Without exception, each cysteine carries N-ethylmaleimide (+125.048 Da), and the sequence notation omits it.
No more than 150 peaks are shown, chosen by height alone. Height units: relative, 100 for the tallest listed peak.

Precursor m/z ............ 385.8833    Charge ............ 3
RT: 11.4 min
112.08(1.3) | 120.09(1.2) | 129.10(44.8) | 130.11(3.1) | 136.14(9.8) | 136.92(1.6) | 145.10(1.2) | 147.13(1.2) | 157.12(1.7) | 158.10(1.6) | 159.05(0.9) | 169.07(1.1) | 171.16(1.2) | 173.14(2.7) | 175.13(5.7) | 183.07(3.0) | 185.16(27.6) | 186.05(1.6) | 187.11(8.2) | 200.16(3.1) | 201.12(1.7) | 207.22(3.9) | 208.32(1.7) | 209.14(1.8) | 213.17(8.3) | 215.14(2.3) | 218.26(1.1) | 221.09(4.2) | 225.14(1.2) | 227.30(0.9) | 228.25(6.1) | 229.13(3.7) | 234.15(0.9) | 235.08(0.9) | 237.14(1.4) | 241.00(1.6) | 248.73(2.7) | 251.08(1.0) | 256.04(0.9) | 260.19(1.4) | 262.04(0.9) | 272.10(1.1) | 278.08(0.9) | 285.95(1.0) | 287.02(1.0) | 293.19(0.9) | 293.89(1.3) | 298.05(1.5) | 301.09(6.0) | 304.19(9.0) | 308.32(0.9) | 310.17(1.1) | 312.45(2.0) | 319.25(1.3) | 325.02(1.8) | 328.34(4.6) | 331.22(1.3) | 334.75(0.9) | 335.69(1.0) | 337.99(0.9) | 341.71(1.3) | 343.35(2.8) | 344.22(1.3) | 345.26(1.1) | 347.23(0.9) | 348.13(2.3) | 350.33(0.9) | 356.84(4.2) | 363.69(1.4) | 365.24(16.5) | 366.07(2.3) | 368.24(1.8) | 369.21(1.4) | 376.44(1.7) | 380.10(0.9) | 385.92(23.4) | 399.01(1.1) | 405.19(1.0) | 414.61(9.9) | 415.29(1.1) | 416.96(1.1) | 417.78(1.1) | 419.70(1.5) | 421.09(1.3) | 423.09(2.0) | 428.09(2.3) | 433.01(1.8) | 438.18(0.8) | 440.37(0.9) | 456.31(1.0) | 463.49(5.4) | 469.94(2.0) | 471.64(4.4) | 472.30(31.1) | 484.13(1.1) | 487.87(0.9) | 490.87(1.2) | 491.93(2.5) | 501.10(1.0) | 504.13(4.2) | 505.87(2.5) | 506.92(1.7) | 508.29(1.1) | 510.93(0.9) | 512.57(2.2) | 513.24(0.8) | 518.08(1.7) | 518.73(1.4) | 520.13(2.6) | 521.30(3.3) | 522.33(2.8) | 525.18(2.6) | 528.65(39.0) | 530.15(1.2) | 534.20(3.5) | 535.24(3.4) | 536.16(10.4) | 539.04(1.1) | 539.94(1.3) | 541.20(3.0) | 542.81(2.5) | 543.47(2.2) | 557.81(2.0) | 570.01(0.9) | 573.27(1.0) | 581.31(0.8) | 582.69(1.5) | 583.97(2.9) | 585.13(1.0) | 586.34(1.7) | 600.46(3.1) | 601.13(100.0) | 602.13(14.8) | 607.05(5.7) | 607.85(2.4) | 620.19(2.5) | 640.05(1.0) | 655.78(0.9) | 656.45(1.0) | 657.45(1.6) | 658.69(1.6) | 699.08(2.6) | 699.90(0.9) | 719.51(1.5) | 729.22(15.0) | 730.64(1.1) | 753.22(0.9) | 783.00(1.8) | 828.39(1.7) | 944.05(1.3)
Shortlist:
1. VLDVKPAEER: 0.99
Molecular formula: C50H86N14O17
Theoretical neutral mass: 1154.6295 Da
Precursor mass error: -1.3 ppm
Share of listed intensity explained: 46%
Bond coverage: 8 of 9
Precursor neutral mass: 1154.628 Da
Interpreted peaks: 175.13 -> y1 | 304.19 -> y2 | 504.13 -> y4 | 601.13 -> y5 | 729.22 -> y6 | 365.24 -> y6(2+) | 414.61 -> y7(2+) | 472.30 -> y8(2+) | 528.65 -> y9(2+) | 213.17 -> b2 | 328.34 -> b3 | 185.16 -> a2 | 602.13 -> y5 M+1

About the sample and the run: Cleavage enzyme: trypsin. The measurements used Orbitrap Fusion Lumos as the mass spectrometer and HCD for fragmentation. Fragments were measured at unit resolution, so match them within 0.5 m/z.